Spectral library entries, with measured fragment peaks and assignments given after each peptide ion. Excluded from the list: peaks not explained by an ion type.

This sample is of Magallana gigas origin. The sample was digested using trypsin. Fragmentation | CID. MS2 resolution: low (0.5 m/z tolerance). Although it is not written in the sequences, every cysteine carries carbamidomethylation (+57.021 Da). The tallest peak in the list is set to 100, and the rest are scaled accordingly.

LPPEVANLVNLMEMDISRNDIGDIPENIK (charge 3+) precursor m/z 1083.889
  1046.39	100 "y28+++"
  1520.55	98 "y27++"
  1014.07	39 "y27+++"
  1357.95	27 "y24++"
  1159.48	17 "y20++"
  1209.78	17 "y11-H2O"
  1208.81	16 "y21++"
  713.57	15 "y6"
  1322.51	15 "y23++"
  1265.40	9 "y22++"
  600.41	8 "y5"
  1269.40	7 "b23++"
  1325.83	7 "b24++"
  1407.45	6 "y25++"
  998.65	4 "y9"
  714.48	3 "y6 13C"
  1471.94	3 "y26++"
  850.16	3 "y15++"
  933.71	3 "b9"
  817.56	3 "b8-NH3"
  834.60	3 "b8"
  885.65	3 "y8"
Match probability: 0.99

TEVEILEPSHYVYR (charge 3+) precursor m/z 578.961
  753.13	100 "y12++"
  703.59	34 "y11++"
  639.07	17 "y10++"
  461.41	12 "y7++"
  231.10	11 "b2"
  525.84	10 "y8++"
  685.45	4 "b6"
  330.22	3 "b3"
  203.14	3 "a2"
  921.48	3 "y7"
  699.58	3 "b12++"
  459.29	2 "b4"
  572.49	2 "b5"
Match probability: 0.99

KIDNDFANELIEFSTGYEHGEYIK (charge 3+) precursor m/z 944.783
  1343.88	100 "b23++"
  1095.51	82 "y9"
  1283.58	71 "y11"
  1352.87	69 "y23++"
  1287.22	68 "b22++"
  1160.55	61 "b10"
  1124.36	60 "y19++"
  1196.48	60 "y10"
  1096.49	54 "y9 13C"
  1273.57	49 "b11"
  1284.58	48 "y11 13C"
  1197.55	47 "y10 13C"
  1161.51	45 "b10 13C"
  746.47	45 "y6"
  1047.41	43 "b9"
  875.49	40 "y7"
  1205.70	39 "b21++"
  1112.68	39 "b19++"
  1402.70	37 "b12"
  1038.54	35 "y8"
  1430.61	35 "y12"
  609.36	30 "y5"
  1431.67	29 "y12 13C"
  1559.68	28 "y13"
  642.58	28 "y11++"
  771.60	25 "y13-H2O++"
  1141.44	24 "b20++"
  1015.07	23 "y17++"
  1295.97	23 "y22++"
  715.75	23 "y12++"
Match probability: 0.99

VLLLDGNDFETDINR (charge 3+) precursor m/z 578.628
  752.59	100 "y13-H2O++"
  696.03	38 "y12-H2O++"
  639.44	27 "y11-H2O++"
  618.31	26 "y5"
  840.46	23 "b8"
  558.64	22 "b10++"
  747.39	20 "y6"
  517.27	12 "y4"
  326.32	12 "b3"
  761.48	12 "y13++"
  402.33	12 "y3"
  609.56	10 "b11++"
  213.13	10 "b2"
  704.83	10 "y12++"
  309.82	9 "y5++"
  1116.48	9 "b10"
  619.33	9 "y5 13C"
  729.37	8 "y6-H2O"
  841.40	7 "b8 13C"
  987.49	7 "b9"
  723.56	6 "b13++"
  185.20	6 "a2"
  554.32	6 "b5"
  494.16	6 "b9++"
  748.39	6 "y6 13C"
  648.48	5 "y11++"
  289.20	5 "y2"
  657.94	5 "b12-H2O++"
Match probability: 0.99

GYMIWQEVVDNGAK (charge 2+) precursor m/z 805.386
  1145.58	100 "y10"
  504.27	52 "y5"
  831.47	48 "y8"
  959.49	47 "y9"
  603.35	45 "y6"
  1106.50	44 "b9"
  1146.58	34 "y10 13C"
  1007.43	33 "b8"
  702.42	30 "y7"
  796.56	30 "prec-H2O++"
  1107.55	28 "b9 13C"
  651.28	27 "b5"
  779.50	25 "b6"
  908.29	22 "b7"
  352.24	21 "b3"
  465.26	19 "b4"
  573.37	19 "y10++"
  487.28	19 "y5-NH3"
  1008.48	17 "b8 13C"
Match probability: 0.99